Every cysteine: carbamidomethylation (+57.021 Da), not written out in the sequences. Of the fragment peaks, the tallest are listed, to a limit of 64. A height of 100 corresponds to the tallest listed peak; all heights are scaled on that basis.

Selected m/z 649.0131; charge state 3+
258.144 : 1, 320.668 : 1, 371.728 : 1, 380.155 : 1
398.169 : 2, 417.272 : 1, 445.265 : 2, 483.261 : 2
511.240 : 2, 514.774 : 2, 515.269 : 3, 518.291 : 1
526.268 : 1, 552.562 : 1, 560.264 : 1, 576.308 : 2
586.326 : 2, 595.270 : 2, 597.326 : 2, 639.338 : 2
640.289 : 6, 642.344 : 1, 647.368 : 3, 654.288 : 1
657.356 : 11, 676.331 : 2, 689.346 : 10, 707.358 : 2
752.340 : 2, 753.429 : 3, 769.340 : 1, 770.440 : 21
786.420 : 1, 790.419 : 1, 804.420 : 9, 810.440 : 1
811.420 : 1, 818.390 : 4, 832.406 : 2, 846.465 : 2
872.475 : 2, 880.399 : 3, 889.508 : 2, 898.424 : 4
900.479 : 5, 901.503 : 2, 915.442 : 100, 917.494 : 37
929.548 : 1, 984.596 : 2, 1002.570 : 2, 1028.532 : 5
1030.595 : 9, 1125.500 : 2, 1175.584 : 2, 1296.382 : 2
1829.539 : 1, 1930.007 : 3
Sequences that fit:
1. LKENTAIFLPENGLEEK [0.99]
Modified residues: none; Elemental formula: C87H141N21O29; Calculated monoisotopic mass: 1944.0204 Da; Precursor error: -1.5 ppm; Bond coverage: 8 of 16; Order not shown by the fragments: L1-T5, N12-G13, L14-K17
Interpreted peaks: y4 at 518.291; y6 at 689.346; y7 at 818.390; y8 at 915.442; y9 at 1028.532; y9(2+) at 514.774; y10 at 1175.584; b5 at 586.326; b6 at 657.356; b7 at 770.440; b8 at 917.494; b9 at 1030.595; y2-18 at 258.144; y8-17 at 898.424; b6-18 at 639.338; b6-17(2+) at 320.668; b7-17 at 753.429; b8-17 at 900.479; int(PENG) at 398.169

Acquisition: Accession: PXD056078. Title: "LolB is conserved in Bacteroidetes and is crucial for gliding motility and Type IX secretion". Sample organism: Flavobacterium johnsoniae. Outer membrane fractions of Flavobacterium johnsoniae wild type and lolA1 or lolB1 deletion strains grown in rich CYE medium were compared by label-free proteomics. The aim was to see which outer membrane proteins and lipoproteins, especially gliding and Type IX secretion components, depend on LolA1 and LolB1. The digesting enzyme was trypsin. Source instrument: timsTOF Pro.